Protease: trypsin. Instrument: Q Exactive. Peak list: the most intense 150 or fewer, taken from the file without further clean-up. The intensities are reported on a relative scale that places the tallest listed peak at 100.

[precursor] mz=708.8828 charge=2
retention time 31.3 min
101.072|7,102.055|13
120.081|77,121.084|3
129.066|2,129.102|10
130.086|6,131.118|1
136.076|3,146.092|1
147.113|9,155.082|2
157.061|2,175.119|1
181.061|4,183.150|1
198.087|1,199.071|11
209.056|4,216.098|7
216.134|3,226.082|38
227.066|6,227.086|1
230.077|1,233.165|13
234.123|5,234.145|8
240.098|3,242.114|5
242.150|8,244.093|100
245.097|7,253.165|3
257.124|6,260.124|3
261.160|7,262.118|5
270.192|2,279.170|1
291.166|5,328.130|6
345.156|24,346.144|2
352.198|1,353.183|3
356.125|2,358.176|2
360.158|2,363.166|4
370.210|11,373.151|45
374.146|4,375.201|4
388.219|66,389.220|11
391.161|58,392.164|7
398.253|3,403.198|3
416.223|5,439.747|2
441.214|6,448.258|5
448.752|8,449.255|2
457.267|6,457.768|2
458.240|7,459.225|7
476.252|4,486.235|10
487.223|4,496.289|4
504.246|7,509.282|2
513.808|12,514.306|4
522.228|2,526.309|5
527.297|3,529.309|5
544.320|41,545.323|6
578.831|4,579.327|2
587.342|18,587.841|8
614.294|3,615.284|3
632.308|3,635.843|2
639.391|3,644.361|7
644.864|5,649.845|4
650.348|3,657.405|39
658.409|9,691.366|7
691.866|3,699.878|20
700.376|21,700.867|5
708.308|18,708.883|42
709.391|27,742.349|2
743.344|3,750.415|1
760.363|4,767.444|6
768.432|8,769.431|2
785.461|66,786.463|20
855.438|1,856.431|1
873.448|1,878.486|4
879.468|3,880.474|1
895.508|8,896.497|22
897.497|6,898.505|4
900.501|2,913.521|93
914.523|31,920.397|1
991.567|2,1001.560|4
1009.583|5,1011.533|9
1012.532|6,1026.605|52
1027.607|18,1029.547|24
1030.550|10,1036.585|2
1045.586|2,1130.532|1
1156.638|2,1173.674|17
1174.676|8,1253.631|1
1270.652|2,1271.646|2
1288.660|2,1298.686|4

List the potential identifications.
ENFLQQLRPGSK (prob. 99%)

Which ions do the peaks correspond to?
[(101.072, "imm(Q)"), (102.055, "a1"), (120.081, "imm(F)"), (121.084, "imm(F) isotope"), (129.102, "y1-H2O"), (130.086, "y1-NH3"), (147.113, "y1"), (155.082, "PG internal"), (216.098, "a2"), (216.134, "y2-H2O"), (226.082, "b2-H2O"), (227.066, "b2-NH3"), (227.086, "b2-H2O isotope"), (233.165, "FL-CO internal"), (234.123, "NF-CO internal"), (234.145, "y2"), (242.114, "PGS internal"), (242.150, "LQ internal"), (244.093, "b2"), (245.097, "b2 isotope"), (257.124, "QQ internal"), (261.160, "FL internal"), (262.118, "NF internal"), (270.192, "LR internal"), (291.166, "y3"), (363.166, "a3"), (370.210, "y4-H2O"), (373.151, "b3-H2O"), (375.201, "NFL internal"), (388.219, "y4"), (389.220, "FLQ internal"), (391.161, "b3"), (392.164, "b3 isotope"), (398.253, "QLR internal"), (448.258, "y8-H2O 2+"), (448.752, "y8-NH3 2+"), (449.255, "y8-NH3 2+ isotope"), (457.267, "y8 2+"), (457.768, "y8 2+ isotope"), (476.252, "a4"), (486.235, "b4-H2O"), (487.223, "b4-NH3"), (504.246, "b4"), (513.808, "y9 2+"), (514.306, "y9 2+ isotope"), (526.309, "y5-H2O"), (527.297, "y5-NH3"), (544.320, "y5"), (545.323, "y5 isotope"), (578.831, "y10-NH3 2+"), (587.342, "y10 2+"), (587.841, "y10 2+ isotope"), (614.294, "b5-H2O"), (632.308, "b5"), (639.391, "y6-H2O"), (644.361, "y11 2+"), (644.864, "y11 2+ isotope"), (657.405, "y6"), (658.409, "y6 isotope"), (699.878, "prec-H2O 2+"), (700.376, "prec-NH3 2+"), (708.883, "prec 2+"), (709.391, "prec 2+ isotope"), (742.349, "b6-H2O"), (760.363, "b6"), (768.432, "y7-NH3"), (769.431, "y7-NH3 isotope"), (785.461, "y7"), (786.463, "y7 isotope"), (855.438, "b7-H2O"), (873.448, "b7"), (895.508, "y8-H2O"), (896.497, "y8-NH3"), (897.497, "y8-NH3 isotope"), (898.505, "y8-NH3 2nd isotope"), (913.521, "y8"), (914.523, "y8 isotope"), (1009.583, "y9-NH3"), (1011.533, "b8-H2O"), (1012.532, "b8-H2O isotope"), (1026.605, "y9"), (1027.607, "y9 isotope"), (1029.547, "b8"), (1030.550, "b8 isotope"), (1156.638, "y10-NH3"), (1173.674, "y10"), (1174.676, "y10 isotope"), (1253.631, "b11-NH3"), (1270.652, "b11"), (1271.646, "b11 isotope")]

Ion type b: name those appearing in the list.
b2, b3, b4, b5, b6, b7, b8 and b11.

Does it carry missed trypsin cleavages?
The peptide contains none.

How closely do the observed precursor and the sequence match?
Using the theoretical m/z of 708.8833, one obtains an error of -0.8 ppm.